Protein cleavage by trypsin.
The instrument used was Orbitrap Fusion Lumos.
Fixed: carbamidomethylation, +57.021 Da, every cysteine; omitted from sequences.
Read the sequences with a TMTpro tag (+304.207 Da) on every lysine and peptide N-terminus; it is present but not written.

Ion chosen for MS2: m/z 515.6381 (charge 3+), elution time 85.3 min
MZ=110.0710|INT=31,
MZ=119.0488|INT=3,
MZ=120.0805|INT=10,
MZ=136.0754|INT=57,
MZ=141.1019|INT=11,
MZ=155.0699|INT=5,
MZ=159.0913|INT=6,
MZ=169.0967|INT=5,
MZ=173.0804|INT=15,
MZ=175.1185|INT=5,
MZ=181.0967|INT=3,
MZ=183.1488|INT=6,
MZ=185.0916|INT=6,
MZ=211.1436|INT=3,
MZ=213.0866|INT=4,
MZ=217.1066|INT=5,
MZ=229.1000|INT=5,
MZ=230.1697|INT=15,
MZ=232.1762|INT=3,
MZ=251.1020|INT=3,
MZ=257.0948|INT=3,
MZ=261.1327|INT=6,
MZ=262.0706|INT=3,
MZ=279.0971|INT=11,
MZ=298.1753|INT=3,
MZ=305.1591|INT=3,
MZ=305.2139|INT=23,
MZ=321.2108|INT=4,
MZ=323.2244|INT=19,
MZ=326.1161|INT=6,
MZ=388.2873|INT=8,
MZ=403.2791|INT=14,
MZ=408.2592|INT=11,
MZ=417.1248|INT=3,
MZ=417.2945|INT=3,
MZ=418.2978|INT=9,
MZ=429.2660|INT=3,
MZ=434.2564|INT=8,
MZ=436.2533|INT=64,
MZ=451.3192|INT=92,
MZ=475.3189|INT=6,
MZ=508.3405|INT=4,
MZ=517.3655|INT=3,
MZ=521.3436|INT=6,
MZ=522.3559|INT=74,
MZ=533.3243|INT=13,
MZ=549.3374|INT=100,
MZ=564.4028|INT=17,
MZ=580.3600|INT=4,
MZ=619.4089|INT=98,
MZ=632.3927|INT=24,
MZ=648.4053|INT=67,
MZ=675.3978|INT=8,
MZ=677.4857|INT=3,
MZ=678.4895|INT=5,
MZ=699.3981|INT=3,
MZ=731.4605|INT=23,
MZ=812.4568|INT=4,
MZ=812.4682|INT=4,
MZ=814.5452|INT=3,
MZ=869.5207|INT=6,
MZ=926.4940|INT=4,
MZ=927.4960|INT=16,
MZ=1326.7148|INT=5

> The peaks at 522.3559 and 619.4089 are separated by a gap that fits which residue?
Peak-to-peak difference 97.0530; matches proline (P), residue mass 97.0528.

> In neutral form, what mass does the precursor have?
It comes to 1543.892 Da, via (m/z − 1.00728) × 3.

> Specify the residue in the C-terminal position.
K, lysine.

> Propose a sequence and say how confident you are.
MLVYDPAK (very strong)

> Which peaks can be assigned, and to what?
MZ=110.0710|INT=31 none,
MZ=119.0488|INT=3 none,
MZ=120.0805|INT=10 none,
MZ=136.0754|INT=57 imm Y,
MZ=141.1019|INT=11 int. PA-CO,
MZ=155.0699|INT=5 none,
MZ=159.0913|INT=6 none,
MZ=169.0967|INT=5 int. PA,
MZ=173.0804|INT=15 none,
MZ=175.1185|INT=5 none,
MZ=181.0967|INT=3 none,
MZ=183.1488|INT=6 none,
MZ=185.0916|INT=6 int. DP-CO,
MZ=211.1436|INT=3 none,
MZ=213.0866|INT=4 int. DP,
MZ=217.1066|INT=5 none,
MZ=229.1000|INT=5 none,
MZ=230.1697|INT=15 none,
MZ=232.1762|INT=3 none,
MZ=251.1020|INT=3 int. YD-CO,
MZ=257.0948|INT=3 none,
MZ=261.1327|INT=6 none,
MZ=262.0706|INT=3 none,
MZ=279.0971|INT=11 int. YD,
MZ=298.1753|INT=3 none,
MZ=305.1591|INT=3 none,
MZ=305.2139|INT=23 cleaved tag,
MZ=321.2108|INT=4 none,
MZ=323.2244|INT=19 none,
MZ=326.1161|INT=6 none,
MZ=388.2873|INT=8 none,
MZ=403.2791|INT=14 none,
MZ=408.2592|INT=11 a1,
MZ=417.1248|INT=3 none,
MZ=417.2945|INT=3 none,
MZ=418.2978|INT=9 none,
MZ=429.2660|INT=3 none,
MZ=434.2564|INT=8 none,
MZ=436.2533|INT=64 b1,
MZ=451.3192|INT=92 y1,
MZ=475.3189|INT=6 none,
MZ=508.3405|INT=4 none,
MZ=517.3655|INT=3 none,
MZ=521.3436|INT=6 a2,
MZ=522.3559|INT=74 y2,
MZ=533.3243|INT=13 none,
MZ=549.3374|INT=100 b2,
MZ=564.4028|INT=17 none,
MZ=580.3600|INT=4 none,
MZ=619.4089|INT=98 y3,
MZ=632.3927|INT=24 none,
MZ=648.4053|INT=67 b3,
MZ=675.3978|INT=8 none,
MZ=677.4857|INT=3 none,
MZ=678.4895|INT=5 none,
MZ=699.3981|INT=3 none,
MZ=731.4605|INT=23 none,
MZ=812.4568|INT=4 none,
MZ=812.4682|INT=4 none,
MZ=814.5452|INT=3 none,
MZ=869.5207|INT=6 none,
MZ=926.4940|INT=4 b5,
MZ=927.4960|INT=16 none,
MZ=1326.7148|INT=5 none